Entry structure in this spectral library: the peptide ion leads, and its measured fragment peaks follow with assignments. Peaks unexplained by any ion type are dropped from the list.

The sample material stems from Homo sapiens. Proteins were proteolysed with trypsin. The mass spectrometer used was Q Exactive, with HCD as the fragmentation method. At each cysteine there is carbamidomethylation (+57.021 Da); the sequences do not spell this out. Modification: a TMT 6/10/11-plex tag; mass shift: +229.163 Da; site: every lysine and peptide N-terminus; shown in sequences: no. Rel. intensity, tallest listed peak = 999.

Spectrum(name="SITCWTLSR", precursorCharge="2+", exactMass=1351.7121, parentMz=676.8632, m_z=[1036.521,978.492,960.478,923.432,877.442,849.443,822.388,691.364,663.367,531.334,430.286,402.291,317.201,289.206,262.151,245.124,230.169,175.118,159.091,158.092,112.087], RelativeIntensity=[66,100,53,83,90,78,63,192,54,78,150,72,143,65,53,109,999,678,172,152,131], ion=["y8","b6","b6-18","y7","b5","a5","y6","b4","a4","b3","b2","a2","b1","a1","y2","y2-17","tag ion","y1","immonium W","y1-17","immonium R-17"])
Match confidence: 0.99

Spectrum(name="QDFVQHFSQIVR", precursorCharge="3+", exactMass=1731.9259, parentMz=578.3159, m_z=[1014.545,997.517,886.487,869.461,847.448,819.454,749.428,732.403,731.418,719.390,691.397,620.323,602.360,600.803,592.328,515.328,500.224,498.771,492.757,484.244,476.249,473.255,443.747,387.270,370.243,363.165,358.228,345.155,330.233,329.181,285.134,274.186,257.160,257.139,235.107,230.169,216.097,213.159,185.164,175.118,158.092,120.081,112.087,110.071,101.071], RelativeIntensity=[52,38,169,21,271,56,389,21,20,289,83,534,338,20,83,40,27,16,37,18,20,592,33,33,24,51,80,48,16,40,64,37,46,63,18,99,106,21,17,240,39,322,22,999,262], ion=["y8","y8-17","y7","y7-17","b5","a5","y6","y6-17","y6-18","b4","a4","b3","y5","b8-18(2+)","a3","y4","internal QHFS","y8-18(2+)","b6(2+)","b6-17(2+)","internal FSQI","b2","y7(2+)","y3","y3-17","internal FSQ","b1","internal FSQ-18","a1","internal SQI","internal HF","y2","y2-17","internal HF-28","internal FS","tag ion","internal SQ","internal IV","internal IV-28","y1","y1-17","immonium F","immonium R-17","immonium H","immonium Q"])
Match confidence: 0.99

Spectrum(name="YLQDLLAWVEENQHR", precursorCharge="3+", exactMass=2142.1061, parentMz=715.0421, m_z=[1281.627,1168.544,1151.519,1097.506,1080.483,1046.604,975.566,947.572,911.428,894.403,862.483,834.488,812.360,795.337,794.350,749.400,732.374,683.319,666.293,665.308,634.374,554.277,540.744,537.250,506.316,478.321,440.234,423.208,397.679,393.232,365.237,312.176,295.150,286.154,258.159,258.122,244.092,230.169,230.128,229.117,201.122,175.118,159.091,158.092,110.071,101.071], RelativeIntensity=[21,119,15,135,21,158,164,28,241,28,436,41,301,40,33,999,14,133,20,19,91,106,17,37,161,19,35,15,16,135,24,64,56,16,60,74,33,64,38,27,34,199,625,23,75,24], ion=["y10","y9","y9-17","y8","y8-17","b7","b6","a6","y7","y7-17","b5","a5","y6","y6-17","y6-18","b4","b4-17","y5","y5-17","y5-18","b3","y4","y8-17(2+)","y4-17","b2","a2","y3","y3-17","y6-18(2+)","b1","a1","y2","y2-17","internal WV","internal WV-28","internal AW","internal QD","tag ion","internal AW-28","internal DL","internal DL-28","y1","immonium W","y1-17","immonium H","immonium Q"])
Match confidence: 0.99

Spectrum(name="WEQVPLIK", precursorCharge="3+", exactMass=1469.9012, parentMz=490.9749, m_z=[772.417,744.422,699.495,673.349,645.354,602.443,545.291,517.296,489.359,416.250,388.254,376.275,350.251,324.227,230.169,211.144,197.128,183.149,102.055,101.071], RelativeIntensity=[189,109,490,999,261,357,676,89,820,197,55,650,47,12,396,219,10,465,30,135], ion=["b4","a4","y4","b3","a3","y3","b2","a2","y2","b1","a1","y1","y4(2+)","internal PLI","tag ion","internal PL","internal VP","internal PL-28","immonium E","immonium Q"])
Match confidence: 0.99